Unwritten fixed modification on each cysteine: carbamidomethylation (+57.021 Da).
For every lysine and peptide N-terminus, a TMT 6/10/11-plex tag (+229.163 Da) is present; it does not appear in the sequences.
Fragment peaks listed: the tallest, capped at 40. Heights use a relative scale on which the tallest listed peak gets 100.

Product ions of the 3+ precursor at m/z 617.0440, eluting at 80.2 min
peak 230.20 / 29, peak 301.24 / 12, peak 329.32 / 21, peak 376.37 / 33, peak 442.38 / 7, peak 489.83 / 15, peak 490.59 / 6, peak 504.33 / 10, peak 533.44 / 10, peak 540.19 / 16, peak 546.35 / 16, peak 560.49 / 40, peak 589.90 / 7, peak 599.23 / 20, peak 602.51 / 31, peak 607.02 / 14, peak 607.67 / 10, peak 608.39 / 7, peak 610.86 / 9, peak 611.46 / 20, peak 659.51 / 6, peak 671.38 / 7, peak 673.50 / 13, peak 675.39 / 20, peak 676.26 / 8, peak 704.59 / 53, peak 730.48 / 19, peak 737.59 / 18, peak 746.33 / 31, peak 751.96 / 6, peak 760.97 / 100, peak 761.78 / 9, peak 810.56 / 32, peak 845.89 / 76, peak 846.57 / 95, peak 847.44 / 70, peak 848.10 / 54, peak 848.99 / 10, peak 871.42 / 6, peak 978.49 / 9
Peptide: VLGATLSPELIQK with a sodium ion in place of a proton (+21.982 Da) (unlocalised) (0.90)
Protein: Puromycin-sensitive aminopeptidase (Npepps, Q11011) | Position in protein: 783-795 | Species: Mus musculus
Matched peaks: y12^2 at 760.97; y11^2 at 704.59; b9^2 at 560.49; y1 at 376.37; b1 at 329.32; prec-18^3 at 611.46; y4 at 730.48; b12^2 at 737.59; y6^2 at 489.83; b11^2 at 673.50; a1 at 301.24; y7^2 at 533.44; y2 at 504.33; y6 at 978.49; y8^2 at 589.90; b2 at 442.38; b5 at 671.38; b7 at 871.42; y12-18^2 at 751.96

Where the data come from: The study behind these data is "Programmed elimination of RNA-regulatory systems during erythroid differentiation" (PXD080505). Species listed for the study: Homo sapiens and Mus musculus. Recorded for this sample: material: sorted blood reticulocytes; method: TMT multiplexed, SPS-MS3 with FAIMS; fraction: BPRP fraction 04. enzyme=trypsin. Which fragmentation method? CID. Fragments were measured at unit resolution, so match them within 0.5 m/z.